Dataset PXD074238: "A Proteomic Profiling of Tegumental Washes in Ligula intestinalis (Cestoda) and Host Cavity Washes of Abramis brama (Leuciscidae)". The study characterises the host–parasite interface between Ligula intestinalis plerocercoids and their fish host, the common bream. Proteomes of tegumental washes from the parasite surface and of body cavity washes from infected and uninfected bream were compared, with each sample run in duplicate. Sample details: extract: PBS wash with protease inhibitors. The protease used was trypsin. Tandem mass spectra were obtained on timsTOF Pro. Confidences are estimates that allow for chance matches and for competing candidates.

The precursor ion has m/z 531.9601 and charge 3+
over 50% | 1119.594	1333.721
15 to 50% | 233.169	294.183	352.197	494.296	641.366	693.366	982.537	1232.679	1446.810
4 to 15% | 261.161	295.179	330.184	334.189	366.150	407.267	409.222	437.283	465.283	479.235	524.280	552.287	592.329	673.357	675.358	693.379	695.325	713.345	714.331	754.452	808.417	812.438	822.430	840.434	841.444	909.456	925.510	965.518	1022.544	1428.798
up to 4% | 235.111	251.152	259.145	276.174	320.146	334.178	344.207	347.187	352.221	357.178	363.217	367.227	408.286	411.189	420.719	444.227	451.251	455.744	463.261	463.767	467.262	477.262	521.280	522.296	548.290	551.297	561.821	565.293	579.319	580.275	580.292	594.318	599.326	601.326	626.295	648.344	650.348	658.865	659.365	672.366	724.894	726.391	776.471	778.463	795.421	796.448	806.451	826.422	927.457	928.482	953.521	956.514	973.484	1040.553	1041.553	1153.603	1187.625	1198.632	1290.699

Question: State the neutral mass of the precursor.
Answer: 1592.858 Da, from (m/z − 1.00728) × 3.

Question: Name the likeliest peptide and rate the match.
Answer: FLTLHGGNLFSLFK 0.99

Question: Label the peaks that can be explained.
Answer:
| m/z | ion |
|---|---|
| 233.169 | a2 |
| 251.152 | internal LH |
| 261.161 | b2 |
| 294.183 | y2 |
| 334.189 | internal TLH-H2O |
| 352.197 | internal TLH |
| 366.150 | internal HGGN |
| 407.267 | y3 |
| 409.222 | internal TLHG |
| 420.719 | b8²⁺ |
| 463.261 | y8²⁺ |
| 465.283 | internal LTLH |
| 477.262 | b9²⁺ |
| 494.296 | y4 |
| 551.297 | y10-H2O²⁺ |
| 594.318 | b11²⁺ |
| 641.366 | y5 |
| 658.865 | y12-NH3²⁺ |
| 659.365 | y12-NH3²⁺ isotope |
| 726.391 | b7 |
| 754.452 | y6 |
| 812.438 | a8 |
| 822.430 | b8-H2O |
| 840.434 | b8 |
| 925.510 | y8 |
| 953.521 | b9 |
| 965.518 | y9-NH3 |
| 982.537 | y9 |
| 1119.594 | y10 |
| 1187.625 | b11 |
| 1232.679 | y11 |
| 1333.721 | y12 |
| 1428.798 | y13-H2O |
| 1446.810 | y13 |

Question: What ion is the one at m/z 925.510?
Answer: Identity of m/z 925.510: y8 - the last 8 residues (GNLFSLFK), charge 1+.

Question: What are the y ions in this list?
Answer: y2, y3, y4, y5, y6, y8, y9, y10, y11, y12 and y13.